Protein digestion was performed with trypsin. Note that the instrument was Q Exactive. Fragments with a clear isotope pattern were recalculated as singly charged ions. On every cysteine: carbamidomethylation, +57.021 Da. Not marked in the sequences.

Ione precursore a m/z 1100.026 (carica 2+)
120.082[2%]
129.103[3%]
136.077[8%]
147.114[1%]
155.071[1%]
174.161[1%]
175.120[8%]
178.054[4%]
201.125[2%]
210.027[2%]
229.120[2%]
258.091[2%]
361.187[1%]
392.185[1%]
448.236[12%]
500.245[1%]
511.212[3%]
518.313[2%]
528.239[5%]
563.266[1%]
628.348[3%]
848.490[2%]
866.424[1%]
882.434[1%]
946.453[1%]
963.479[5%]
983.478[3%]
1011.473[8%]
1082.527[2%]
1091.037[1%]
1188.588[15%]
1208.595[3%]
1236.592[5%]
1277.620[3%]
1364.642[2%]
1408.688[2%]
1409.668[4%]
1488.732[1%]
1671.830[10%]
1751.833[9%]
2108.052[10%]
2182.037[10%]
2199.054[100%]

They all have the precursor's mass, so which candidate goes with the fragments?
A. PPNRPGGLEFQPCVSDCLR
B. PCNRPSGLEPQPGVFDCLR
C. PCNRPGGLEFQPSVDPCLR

B fits best. b and y ions matched in the spectrum: 4 for A, 13 for B and 6 for C.

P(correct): 0.99
Annotated peaks:
120.082	immonium F
175.120	y1
258.091	b2
448.236	y3
500.245	a4
511.212	b4-NH3
528.239	b4
563.266	y4
866.424	y7
882.434	b8
946.453	y8-NH3
963.479	y8
983.478	a9
1011.473	b9
1091.037	prec-H2O²⁺
1188.588	y10
1208.595	a11
1236.592	b11
1671.830	y15
1751.833	b16
2199.054	prec